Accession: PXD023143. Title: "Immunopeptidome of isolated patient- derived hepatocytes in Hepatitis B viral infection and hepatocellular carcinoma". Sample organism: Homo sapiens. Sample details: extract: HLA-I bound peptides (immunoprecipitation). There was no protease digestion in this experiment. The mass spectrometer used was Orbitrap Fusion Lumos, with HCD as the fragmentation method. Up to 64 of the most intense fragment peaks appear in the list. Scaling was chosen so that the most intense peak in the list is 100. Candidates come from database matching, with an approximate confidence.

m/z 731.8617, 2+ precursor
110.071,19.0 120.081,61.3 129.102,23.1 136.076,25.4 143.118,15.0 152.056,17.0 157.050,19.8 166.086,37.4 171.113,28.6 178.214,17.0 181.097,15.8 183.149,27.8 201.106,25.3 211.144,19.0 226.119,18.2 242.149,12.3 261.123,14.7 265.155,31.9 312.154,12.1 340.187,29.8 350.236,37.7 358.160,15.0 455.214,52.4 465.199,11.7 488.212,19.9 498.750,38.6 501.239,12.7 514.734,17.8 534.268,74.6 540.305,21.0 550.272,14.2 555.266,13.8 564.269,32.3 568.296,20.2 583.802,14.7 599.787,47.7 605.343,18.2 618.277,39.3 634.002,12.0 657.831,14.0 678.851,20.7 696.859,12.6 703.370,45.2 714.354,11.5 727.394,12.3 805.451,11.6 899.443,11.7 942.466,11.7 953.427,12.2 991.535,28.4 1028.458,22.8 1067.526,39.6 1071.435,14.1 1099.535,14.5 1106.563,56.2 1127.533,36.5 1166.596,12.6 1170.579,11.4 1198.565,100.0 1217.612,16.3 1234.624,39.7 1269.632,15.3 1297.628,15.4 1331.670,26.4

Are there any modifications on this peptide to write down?
The answer is no.

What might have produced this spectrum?
MPQDWDRVVAVF (confident)

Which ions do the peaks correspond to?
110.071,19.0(?) 120.081,61.3(imm(F)) 129.102,23.1(?) 136.076,25.4(?) 143.118,15.0(internal VA-CO) 152.056,17.0(?) 157.050,19.8(?) 166.086,37.4(y1) 171.113,28.6(internal VA) 178.214,17.0(?) 181.097,15.8(?) 183.149,27.8(?) 201.106,25.3(a2) 211.144,19.0(?) 226.119,18.2(internal PQ) 242.149,12.3(?) 261.123,14.7(?) 265.155,31.9(y2) 312.154,12.1(?) 340.187,29.8(?) 350.236,37.7(?) 358.160,15.0(?) 455.214,52.4(?) 465.199,11.7(b7++) 488.212,19.9(?) 498.750,38.6(?) 501.239,12.7(?) 514.734,17.8(b8++) 534.268,74.6(?) 540.305,21.0(?) 550.272,14.2(?) 555.266,13.8(b9-H2O++) 564.269,32.3(b9++) 568.296,20.2(?) 583.802,14.7(?) 599.787,47.7(b10++) 605.343,18.2(?) 618.277,39.3(?) 634.002,12.0(?) 657.831,14.0(y11-NH3++) 678.851,20.7(?) 696.859,12.6(?) 703.370,45.2(?) 714.354,11.5(?) 727.394,12.3(?) 805.451,11.6(y7) 899.443,11.7(?) 942.466,11.7(?) 953.427,12.2(?) 991.535,28.4(y8) 1028.458,22.8(b8) 1067.526,39.6(?) 1071.435,14.1(?) 1099.535,14.5(a9) 1106.563,56.2(y9) 1127.533,36.5(b9) 1166.596,12.6(?) 1170.579,11.4(a10) 1198.565,100.0(b10) 1217.612,16.3(y10-NH3) 1234.624,39.7(y10) 1269.632,15.3(a11) 1297.628,15.4(b11) 1331.670,26.4(y11)

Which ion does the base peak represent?
The ion observed at m/z 1198.565 is b10. It represents the first 10 residues (MPQDWDRVVA), charge 1+.

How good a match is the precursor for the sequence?
With a calculated m/z of 731.8610, the error comes to +0.9 ppm.

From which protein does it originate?
Parafibromin (CDC73, Q6P1J9), residues 435 to 446.